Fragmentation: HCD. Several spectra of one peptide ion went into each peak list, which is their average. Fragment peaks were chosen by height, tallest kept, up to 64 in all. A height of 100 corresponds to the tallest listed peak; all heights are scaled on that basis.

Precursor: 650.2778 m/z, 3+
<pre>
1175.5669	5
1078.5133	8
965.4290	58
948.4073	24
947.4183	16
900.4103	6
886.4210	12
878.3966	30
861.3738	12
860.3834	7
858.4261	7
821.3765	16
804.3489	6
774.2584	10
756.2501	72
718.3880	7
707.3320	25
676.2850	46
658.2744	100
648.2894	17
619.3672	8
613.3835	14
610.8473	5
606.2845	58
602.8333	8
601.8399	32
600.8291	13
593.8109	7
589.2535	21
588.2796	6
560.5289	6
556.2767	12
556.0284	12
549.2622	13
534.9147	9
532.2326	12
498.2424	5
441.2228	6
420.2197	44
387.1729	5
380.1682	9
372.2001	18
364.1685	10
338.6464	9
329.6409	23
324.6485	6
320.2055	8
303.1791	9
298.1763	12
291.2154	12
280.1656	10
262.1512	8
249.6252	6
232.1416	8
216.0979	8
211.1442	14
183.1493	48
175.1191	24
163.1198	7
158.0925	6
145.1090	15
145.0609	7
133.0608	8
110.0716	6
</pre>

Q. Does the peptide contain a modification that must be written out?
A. Yes - an iTRAQ 4-plex tag on the N-terminus, phosphorylation on S3 and carbamidomethylation on C4.

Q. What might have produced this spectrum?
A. (itraq4)-SAS(ph)C(cam)GSPLSGNTGEGTSR
Conf.: very strong, 98%

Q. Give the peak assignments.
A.
| m/z | ion |
|---|---|
| 175.12 | y1 |
| 262.15 | y2 |
| 420.22 | y4 |
| 549.26 | y5 |
| 606.28 | y6 |
| 707.33 | y7 |
| 821.38 | y8 |
| 878.40 | y9 |
| 965.43 | y10 |
| 1078.51 | y11 |
| 1175.57 | y12 |
| 232.14 | b1 |
| 303.18 | b2 |
| 774.26 | b6 |
| 158.09 | y1-NH3 |
| 804.35 | y8-NH3 |
| 860.38 | y9-H2O |
| 861.37 | y9-NH3 |
| 947.42 | y10-H2O |
| 948.41 | y10-NH3 |
| 372.20 | b3-H3PO4 |
| 532.23 | b4-H3PO4 |
| 589.25 | b5-H3PO4 |
| 676.29 | b6-H3PO4 |
| 756.25 | b6-H2O |
| 886.42 | b8-H3PO4 |
| 145.06 | internal GS |
| 183.15 | internal PL-CO |
| 211.14 | internal PL |
| 216.10 | internal NT |
| 280.17 | internal SPL-H2O |
| 298.18 | internal SPL |
| 145.11 | cleaved tag |

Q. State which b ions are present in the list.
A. b1, b2 and b6.